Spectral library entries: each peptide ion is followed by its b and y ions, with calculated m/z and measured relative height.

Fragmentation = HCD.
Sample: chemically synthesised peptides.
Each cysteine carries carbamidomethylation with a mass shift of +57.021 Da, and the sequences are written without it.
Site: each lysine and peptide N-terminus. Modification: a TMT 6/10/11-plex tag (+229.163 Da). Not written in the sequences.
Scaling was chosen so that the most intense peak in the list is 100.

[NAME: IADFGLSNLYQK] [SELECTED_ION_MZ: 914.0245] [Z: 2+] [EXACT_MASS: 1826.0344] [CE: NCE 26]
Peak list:
{529.318, 100} [b3]
{1298.731, 69} [y9]
{343.254, 35} [b1]
{1484.795, 29} [y11]
{376.276, 26} [y1]
{981.557, 26} [y6]
{504.334, 23} [y2]
{1151.662, 23} [y8]
{846.492, 22} [b6]
{667.398, 21} [y3]
{414.291, 20} [b2]
{676.387, 19} [b4]
{1160.651, 17} [b9]
{1413.758, 16} [y10]
{894.525, 13} [y5]
{1323.715, 12} [b10]
{1451.773, 12} [b11]
{733.408, 10} [b5]
{780.482, 9} [y4]
{933.524, 8} [b7]
{1047.567, 8} [b8]
{1094.641, 7} [y7]
END

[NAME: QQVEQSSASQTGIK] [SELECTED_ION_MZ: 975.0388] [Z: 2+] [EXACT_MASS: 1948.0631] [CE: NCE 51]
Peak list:
{358.229, 100} [b1]
{486.287, 74} [b2]
{376.276, 26} [y1]
{585.356, 21} [b3]
{714.398, 18} [b4]
{546.381, 6} [y3]
{842.457, 5} [b5]
{489.360, 4} [y2]
{647.429, 3} [y4]
{929.489, 2} [b6]
END

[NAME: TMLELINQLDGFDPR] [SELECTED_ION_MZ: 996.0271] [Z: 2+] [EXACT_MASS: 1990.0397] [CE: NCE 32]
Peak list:
{272.172, 100} [y2]
{1719.882, 17} [b13]
{817.469, 10} [b5]
{704.385, 9} [b4]
{930.553, 9} [b6]
{591.289, 8} [y5]
{1400.766, 7} [b10]
{175.119, 4} [y1]
{462.258, 4} [b2]
{575.342, 4} [b3]
{1172.655, 4} [b8]
{331.218, 3} [b1]
{1044.596, 3} [b7]
{1285.739, 2} [b9]
{1061.501, 1} [y9]
{1174.585, 1} [y10]
{1287.669, 1} [y11]
END

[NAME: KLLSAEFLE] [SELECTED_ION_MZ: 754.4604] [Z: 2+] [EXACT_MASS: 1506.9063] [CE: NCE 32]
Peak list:
{624.392, 100} [b7(2+)]
{550.858, 89} [b6(2+)]
{680.934, 44} [b8(2+)]
{1100.708, 15} [b6]
{486.336, 9} [b5(2+)]
{1247.776, 8} [b7]
{450.818, 6} [b4(2+)]
{261.145, 5} [y2]
{813.596, 4} [b3]
{971.665, 4} [b5]
{587.428, 3} [b1]
{700.512, 3} [b2]
{900.628, 3} [b4]
{148.060, 2} [y1]
{408.213, 1} [y3]
END

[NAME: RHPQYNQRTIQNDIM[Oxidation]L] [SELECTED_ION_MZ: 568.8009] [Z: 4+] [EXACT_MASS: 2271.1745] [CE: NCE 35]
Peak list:
{627.661, 100} [b13(3+)]
{665.355, 8} [b14(3+)]
{551.304, 7} [b11(3+)]
{940.987, 7} [b13(2+)]
{589.318, 6} [b12(3+)]
{279.137, 5} [y2]
{132.102, 4} [y1]
{508.618, 4} [b10(3+)]
{714.367, 1} [b15(3+)]
END

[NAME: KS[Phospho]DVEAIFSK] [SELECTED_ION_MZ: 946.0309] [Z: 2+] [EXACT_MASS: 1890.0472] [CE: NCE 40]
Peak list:
{376.276, 100} [y1]
{610.376, 97} [y3]
{463.308, 96} [y2]
{587.428, 64} [b1]
{794.497, 47} [y5]
{1022.608, 46} [y7]
{723.460, 30} [y4]
{923.540, 23} [y6]
{1137.635, 14} [y8]
END

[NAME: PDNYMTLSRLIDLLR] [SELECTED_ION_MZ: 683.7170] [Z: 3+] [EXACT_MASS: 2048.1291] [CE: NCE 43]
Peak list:
{401.287, 100} [y3]
{175.119, 97} [y1]
{824.932, 78} [b12(2+)]
{556.293, 43} [b3]
{719.356, 41} [b4]
{442.250, 38} [b2]
{804.451, 18} [y13(2+)]
{850.397, 18} [b5]
{742.482, 16} [y6]
{654.334, 13} [b9(2+)]
{516.314, 12} [y4]
{629.398, 12} [y5]
{938.016, 9} [b14(2+)]
{951.444, 8} [b6]
{881.474, 7} [b13(2+)]
{288.203, 6} [y2]
{710.876, 5} [b10(2+)]
{767.418, 4} [b11(2+)]
{493.311, 3} [y8(2+)]
{600.377, 3} [y10(2+)]
{665.897, 2} [y11(2+)]
{861.964, 2} [y14(2+)]
{1064.528, 2} [b7]
END

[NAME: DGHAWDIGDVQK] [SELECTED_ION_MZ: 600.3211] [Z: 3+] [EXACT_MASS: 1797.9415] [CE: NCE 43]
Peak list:
{270.142, 100} [b3(2+)]
{456.214, 74} [b6(2+)]
{539.278, 70} [b3]
{376.276, 51} [y1]
{610.315, 47} [b4]
{504.334, 38} [y2]
{402.219, 37} [b2]
{305.661, 28} [b4(2+)]
{603.403, 24} [y3]
{775.451, 23} [y5]
{345.197, 15} [b1]
{398.701, 10} [b5(2+)]
{911.421, 10} [b6]
{718.430, 8} [y4]
{888.535, 4} [y6]
{598.780, 2} [b9(2+)]
{796.394, 2} [b5]
{1003.562, 2} [y7]
{512.756, 1} [b7(2+)]
END

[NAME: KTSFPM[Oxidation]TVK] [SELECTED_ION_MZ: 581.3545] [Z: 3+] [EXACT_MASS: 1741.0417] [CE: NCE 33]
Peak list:
{461.792, 100} [b4(2+)]
{410.744, 53} [y5(2+)]
{388.258, 39} [b3(2+)]
{376.276, 38} [y1]
{576.392, 32} [y3]
{475.344, 26} [y2]
{820.480, 22} [y5]
{922.576, 22} [b4]
{583.836, 16} [b6(2+)]
{634.360, 10} [b7(2+)]
{510.318, 9} [b5(2+)]
{344.742, 8} [b2(2+)]
{775.508, 8} [b3]
{294.218, 7} [b1(2+)]
{723.427, 7} [y4]
{683.894, 6} [b8(2+)]
{484.278, 5} [y6(2+)]
{587.428, 3} [b1]
{688.476, 2} [b2]
END

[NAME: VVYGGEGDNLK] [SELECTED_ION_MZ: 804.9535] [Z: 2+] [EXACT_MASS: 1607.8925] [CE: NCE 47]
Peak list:
{329.239, 100} [b1]
{428.307, 31} [b2]
{376.276, 26} [y1]
{603.403, 7} [y3]
{489.360, 6} [y2]
{591.370, 6} [b3]
{648.392, 3} [b4]
{705.413, 2} [b5]
{1006.504, 2} [b8]
{775.451, 1} [y5]
{834.456, 1} [b6]
{1018.537, 1} [y8]
END

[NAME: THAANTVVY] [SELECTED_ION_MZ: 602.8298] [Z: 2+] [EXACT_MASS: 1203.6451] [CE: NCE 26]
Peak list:
{413.224, 100} [b6(2+)]
{462.759, 62} [b7(2+)]
{512.293, 38} [b8(2+)]
{924.510, 28} [b7]
{362.701, 19} [b5(2+)]
{281.150, 15} [y2]
{825.442, 11} [b6]
{610.351, 7} [b4]
{724.394, 7} [b5]
{182.081, 5} [y1]
{468.277, 4} [b2]
{539.314, 4} [b3]
{305.679, 3} [b4(2+)]
{1023.578, 3} [b8]
END

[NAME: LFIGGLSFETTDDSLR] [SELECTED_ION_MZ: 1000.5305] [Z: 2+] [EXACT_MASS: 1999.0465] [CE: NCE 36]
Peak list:
{343.254, 100} [b1]
{375.235, 95} [y3]
{490.323, 89} [b2]
{490.262, 54} [y4]
{603.407, 45} [b3]
{1397.654, 41} [y13]
{175.119, 37} [y1]
{1510.738, 28} [y14]
{717.450, 25} [b5]
{1657.807, 24} [y15]
{830.534, 21} [b6]
{660.428, 20} [b4]
{807.384, 20} [y7]
{917.566, 19} [b7]
{1170.527, 14} [y10]
{1193.677, 14} [b9]
{1340.633, 11} [y12]
{1625.826, 8} [b13]
{1083.495, 7} [y9]
{1283.611, 7} [y11]
{288.203, 6} [y2]
{1064.634, 6} [b8]
{605.289, 5} [y5]
{706.337, 5} [y6]
{1294.724, 5} [b10]
{1825.942, 5} [b15]
{936.427, 4} [y8]
{1712.858, 3} [b14]
{1395.772, 1} [b11]
END